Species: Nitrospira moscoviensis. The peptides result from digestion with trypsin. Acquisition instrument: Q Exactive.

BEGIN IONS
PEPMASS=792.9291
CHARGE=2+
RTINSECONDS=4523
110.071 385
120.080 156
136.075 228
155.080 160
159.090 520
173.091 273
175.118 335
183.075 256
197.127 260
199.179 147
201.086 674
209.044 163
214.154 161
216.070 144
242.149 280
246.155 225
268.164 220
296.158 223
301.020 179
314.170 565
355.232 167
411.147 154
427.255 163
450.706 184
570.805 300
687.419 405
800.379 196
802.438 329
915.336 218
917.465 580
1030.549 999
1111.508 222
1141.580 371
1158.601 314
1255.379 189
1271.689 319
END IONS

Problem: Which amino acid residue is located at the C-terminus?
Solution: R = arginine.

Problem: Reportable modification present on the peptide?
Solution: No.

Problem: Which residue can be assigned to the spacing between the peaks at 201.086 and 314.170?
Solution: The gap equals 113.084 and corresponds to leucine or isoleucine (L/I), which has a residue mass of 113.084.

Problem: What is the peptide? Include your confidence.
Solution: EAILQLDDQSLIAR
Confidence: 0.99

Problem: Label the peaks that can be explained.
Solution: {"y9": 1030.549, "b2": 201.086, "y8": 917.465, "b3": 314.170, "y10-17": 1141.580, "y1": 175.118, "y7": 802.438, "y11": 1271.689, "y10": 1158.601, "y10-18^2": 570.805, "int. LQ": 242.149, "a2": 173.091, "b2-18": 183.075, "y2": 246.155, "b3-18": 296.158, "int. ILQ": 355.232, "b4": 427.255, "int. LQ-28": 214.154}